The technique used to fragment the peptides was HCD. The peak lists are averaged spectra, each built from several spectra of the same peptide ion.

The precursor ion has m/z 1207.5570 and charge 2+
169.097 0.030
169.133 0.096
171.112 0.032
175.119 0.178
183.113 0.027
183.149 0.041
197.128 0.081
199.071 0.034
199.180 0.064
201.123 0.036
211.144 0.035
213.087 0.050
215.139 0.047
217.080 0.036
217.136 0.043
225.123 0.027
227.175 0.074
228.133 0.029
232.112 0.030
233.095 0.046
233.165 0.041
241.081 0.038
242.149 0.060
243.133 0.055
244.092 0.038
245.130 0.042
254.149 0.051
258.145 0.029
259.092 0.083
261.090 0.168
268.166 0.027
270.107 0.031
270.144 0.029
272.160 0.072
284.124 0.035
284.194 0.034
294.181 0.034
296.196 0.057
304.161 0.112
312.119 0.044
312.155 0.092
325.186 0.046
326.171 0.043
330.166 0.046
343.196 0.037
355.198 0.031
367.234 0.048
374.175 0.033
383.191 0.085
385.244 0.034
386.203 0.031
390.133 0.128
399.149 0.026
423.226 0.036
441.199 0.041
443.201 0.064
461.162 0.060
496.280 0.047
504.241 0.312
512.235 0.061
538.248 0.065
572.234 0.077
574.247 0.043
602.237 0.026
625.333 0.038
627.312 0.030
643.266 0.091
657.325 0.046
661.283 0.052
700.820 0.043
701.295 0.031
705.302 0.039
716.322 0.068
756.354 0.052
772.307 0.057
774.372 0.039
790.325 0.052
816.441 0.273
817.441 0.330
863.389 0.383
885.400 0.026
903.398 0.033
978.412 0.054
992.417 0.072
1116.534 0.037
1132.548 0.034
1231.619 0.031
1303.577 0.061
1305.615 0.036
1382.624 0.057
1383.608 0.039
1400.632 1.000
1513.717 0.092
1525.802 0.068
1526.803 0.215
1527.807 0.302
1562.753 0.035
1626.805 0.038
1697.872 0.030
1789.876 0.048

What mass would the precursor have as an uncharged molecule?
Using (m/z − 1.00728) × 2, the mass is 2413.099 Da.

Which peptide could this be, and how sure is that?
E(pyro)SIM(ox)EEALLPPVEDFPDAEER
P(correct): 0.99

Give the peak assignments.
y1 (175.119), b2 (199.071), internal PDA (284.124), internal PPV (294.181), y2 (304.161), b3 (312.155), internal PVE (326.171), internal PPVE (423.226), internal PVED (441.199), y4 (504.241), internal PPVED (538.248), y5-NH3 (602.237), y12++ (700.820), y6 (716.322), y7 (863.389), y8 (978.412), y11 (1303.577), y12-H2O (1382.624), y12-NH3 (1383.608), y12 (1400.632), y13 (1513.717), y14 (1626.805)

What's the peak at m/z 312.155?
At m/z 312.155 the ion is b3, which denotes the first 3 residues (ESI), charge 1+.

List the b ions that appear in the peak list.
b2 and b3.

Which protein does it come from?
DNA helicase IV (helD, P15038), residues 623 to 643.